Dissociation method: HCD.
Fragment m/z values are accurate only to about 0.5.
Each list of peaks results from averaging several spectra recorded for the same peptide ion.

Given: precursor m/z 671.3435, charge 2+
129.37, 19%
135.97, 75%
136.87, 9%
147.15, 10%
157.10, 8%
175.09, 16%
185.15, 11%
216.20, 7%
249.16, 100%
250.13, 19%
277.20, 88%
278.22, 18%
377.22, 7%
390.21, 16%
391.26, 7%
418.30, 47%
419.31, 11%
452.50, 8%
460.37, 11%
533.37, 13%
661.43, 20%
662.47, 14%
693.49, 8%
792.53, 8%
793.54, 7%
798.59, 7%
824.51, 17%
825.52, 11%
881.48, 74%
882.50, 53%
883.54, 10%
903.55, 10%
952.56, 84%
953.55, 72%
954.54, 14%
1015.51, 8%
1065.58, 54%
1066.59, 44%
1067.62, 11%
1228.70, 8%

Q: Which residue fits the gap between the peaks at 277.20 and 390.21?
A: The residue matching the gap of 113.01 is leucine or isoleucine (L/I), residue mass 113.08.

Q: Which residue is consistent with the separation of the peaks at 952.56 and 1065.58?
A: A residue mass of 113.08, that of leucine or isoleucine (L/I), matches the observed gap of 113.02.

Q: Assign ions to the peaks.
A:
- 175.09: y1 +R
- 418.30: y4 +GSV
- 533.37: y5 +D
- 661.43: y6 +Q
- 824.51: y7 +Y
- 881.48: y8 +G
- 952.56: y9 +A
- 1065.58: y10 +I
- 1228.70: y11 +Y
- 277.20: b2 +IY
- 390.21: b3 +I
- 157.10: y1-18
- 792.53: b7-17
- 249.16: a2
- 135.97: immonium Y
- 419.31: y4 iso1
- 825.52: y7 iso1
- 882.50: y8 iso1
- 1066.59: y10 iso1

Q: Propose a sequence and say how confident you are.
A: IYIAGYQDGSVR
Confidence: 99%
Alternatives: n/a

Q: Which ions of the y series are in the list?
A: y1, y4, y5, y6, y7, y8, y9, y10 and y11.

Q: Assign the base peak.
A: The signal at m/z 249.16 corresponds to a2, namely the first 2 residues (IY), charge 1+, minus CO.